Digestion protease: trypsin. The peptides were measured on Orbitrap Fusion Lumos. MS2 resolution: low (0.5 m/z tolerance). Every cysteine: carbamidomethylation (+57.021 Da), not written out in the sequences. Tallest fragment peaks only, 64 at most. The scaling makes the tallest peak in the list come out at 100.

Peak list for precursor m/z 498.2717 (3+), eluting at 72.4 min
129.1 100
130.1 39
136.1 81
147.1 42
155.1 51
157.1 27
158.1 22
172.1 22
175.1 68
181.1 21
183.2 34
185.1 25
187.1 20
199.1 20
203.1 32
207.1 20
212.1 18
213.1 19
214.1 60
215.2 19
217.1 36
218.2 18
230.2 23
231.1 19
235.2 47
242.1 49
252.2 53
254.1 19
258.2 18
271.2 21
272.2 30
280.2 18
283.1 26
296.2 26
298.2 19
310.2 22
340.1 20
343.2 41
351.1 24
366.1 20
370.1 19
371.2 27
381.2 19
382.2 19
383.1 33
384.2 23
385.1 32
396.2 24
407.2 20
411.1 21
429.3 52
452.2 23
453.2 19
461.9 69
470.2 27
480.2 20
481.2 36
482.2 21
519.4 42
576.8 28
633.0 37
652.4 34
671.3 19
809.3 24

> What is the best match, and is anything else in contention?
NGGLITKEDLAAYK
Posterior probability: 99%

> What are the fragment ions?
147.1 -> y1 +K; 310.2 -> y2 +Y; 381.2 -> y3 +A; 452.2 -> y4 +A; 809.3 -> y7 +EDL; 633.0 -> y11^2; 172.1 -> b2 +NG; 343.2 -> b7^2; 407.2 -> b8^2 +E; 129.1 -> y1-H2O; 212.1 -> b3-NH3; 136.1 -> immonium Y

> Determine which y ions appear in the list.
y1, y2, y3, y4, y7 and y11.

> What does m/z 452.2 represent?
The identity of the m/z 452.2 peak is y4: the last 4 residues (AAYK), charge 1+.